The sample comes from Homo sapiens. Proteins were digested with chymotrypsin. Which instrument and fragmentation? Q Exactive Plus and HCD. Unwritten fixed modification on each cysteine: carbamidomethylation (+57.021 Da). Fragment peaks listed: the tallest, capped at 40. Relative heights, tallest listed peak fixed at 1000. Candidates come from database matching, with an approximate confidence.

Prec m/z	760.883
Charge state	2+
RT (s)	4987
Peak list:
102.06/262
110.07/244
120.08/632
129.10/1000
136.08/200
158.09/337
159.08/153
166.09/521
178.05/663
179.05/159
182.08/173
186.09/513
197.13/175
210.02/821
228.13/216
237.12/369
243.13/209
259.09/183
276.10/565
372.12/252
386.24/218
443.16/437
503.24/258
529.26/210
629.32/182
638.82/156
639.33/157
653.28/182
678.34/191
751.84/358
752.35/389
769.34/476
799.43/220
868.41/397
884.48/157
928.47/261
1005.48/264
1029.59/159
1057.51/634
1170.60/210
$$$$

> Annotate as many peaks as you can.
166.09 [y1+ +F]; 237.12 [y2+ +A]; 159.08 [b2+ +SA]; 386.24 [b4+ +KV]; 629.32 [b6+ +NE]; 799.43 [b8+ +GL]; 928.47 [b9+ +E]; 1057.51 [b10+ +E]; 529.26 [b10++]; 1170.60 [b11+ +I]; 678.34 [b13++ +NA]; 102.06 [immonium E]; 120.08 [immonium F]

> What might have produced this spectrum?
SAKVNEGLEEINAF
ID confidence: very high